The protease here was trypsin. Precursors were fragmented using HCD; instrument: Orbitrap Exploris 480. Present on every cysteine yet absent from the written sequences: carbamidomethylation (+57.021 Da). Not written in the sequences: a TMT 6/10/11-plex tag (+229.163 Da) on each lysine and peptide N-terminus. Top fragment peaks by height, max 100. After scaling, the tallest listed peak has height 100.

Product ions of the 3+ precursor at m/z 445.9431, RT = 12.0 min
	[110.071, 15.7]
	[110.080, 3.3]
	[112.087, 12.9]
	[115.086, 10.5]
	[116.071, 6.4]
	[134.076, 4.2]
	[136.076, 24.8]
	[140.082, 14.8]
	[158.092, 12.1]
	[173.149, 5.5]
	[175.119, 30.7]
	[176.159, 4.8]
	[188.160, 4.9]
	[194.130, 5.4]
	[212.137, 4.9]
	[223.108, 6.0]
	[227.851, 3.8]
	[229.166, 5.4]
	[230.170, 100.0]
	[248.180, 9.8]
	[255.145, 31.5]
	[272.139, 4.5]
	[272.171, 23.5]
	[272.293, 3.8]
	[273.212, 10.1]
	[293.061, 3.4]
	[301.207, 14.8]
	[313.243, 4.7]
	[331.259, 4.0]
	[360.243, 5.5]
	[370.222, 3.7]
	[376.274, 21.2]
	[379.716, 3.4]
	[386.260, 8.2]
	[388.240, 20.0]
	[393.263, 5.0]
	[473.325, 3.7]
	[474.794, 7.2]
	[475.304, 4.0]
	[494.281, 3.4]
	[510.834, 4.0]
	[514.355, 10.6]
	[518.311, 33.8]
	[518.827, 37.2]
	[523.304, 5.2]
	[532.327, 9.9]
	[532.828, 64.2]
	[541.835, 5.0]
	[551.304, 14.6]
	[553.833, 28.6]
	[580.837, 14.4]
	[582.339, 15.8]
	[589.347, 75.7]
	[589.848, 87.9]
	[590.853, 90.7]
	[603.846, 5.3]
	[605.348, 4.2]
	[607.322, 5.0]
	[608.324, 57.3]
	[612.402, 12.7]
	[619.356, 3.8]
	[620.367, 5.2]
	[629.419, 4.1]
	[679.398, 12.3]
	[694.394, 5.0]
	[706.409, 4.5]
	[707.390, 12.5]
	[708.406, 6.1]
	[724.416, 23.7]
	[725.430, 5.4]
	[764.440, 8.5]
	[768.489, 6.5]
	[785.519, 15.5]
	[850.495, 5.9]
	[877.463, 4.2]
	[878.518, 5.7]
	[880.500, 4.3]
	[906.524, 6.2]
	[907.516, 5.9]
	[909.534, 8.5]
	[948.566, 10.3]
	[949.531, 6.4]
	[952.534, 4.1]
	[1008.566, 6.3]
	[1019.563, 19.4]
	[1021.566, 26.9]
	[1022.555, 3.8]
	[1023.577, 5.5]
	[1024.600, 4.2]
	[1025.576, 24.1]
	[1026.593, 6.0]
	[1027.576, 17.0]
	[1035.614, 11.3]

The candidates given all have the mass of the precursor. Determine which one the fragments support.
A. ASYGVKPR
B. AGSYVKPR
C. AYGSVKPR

Selected: A, ASYGVKPR. Matches among the b and y ions: 13 for A, 9 for B and 9 for C.

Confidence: 99%
Peak identities:
- 112.09: immonium R-NH3
- 136.08: immonium Y
- 158.09: y1-NH3
- 175.12: y1
- 230.17: whole tag
- 255.15: y2-NH3
- 272.17: y2
- 273.21: a1
- 301.21: b1
- 360.24: a2
- 388.24: b2
- 393.26: y5++
- 474.79: y6++
- 514.36: int GVK
- 518.31: y7++
- 523.30: a3
- 532.83: b6++
- 551.30: b3
- 608.32: b4
- 612.40: y3-NH3
- 679.40: a5
- 707.39: b5
- 768.49: y5-NH3
- 785.52: y5
- 1035.61: y7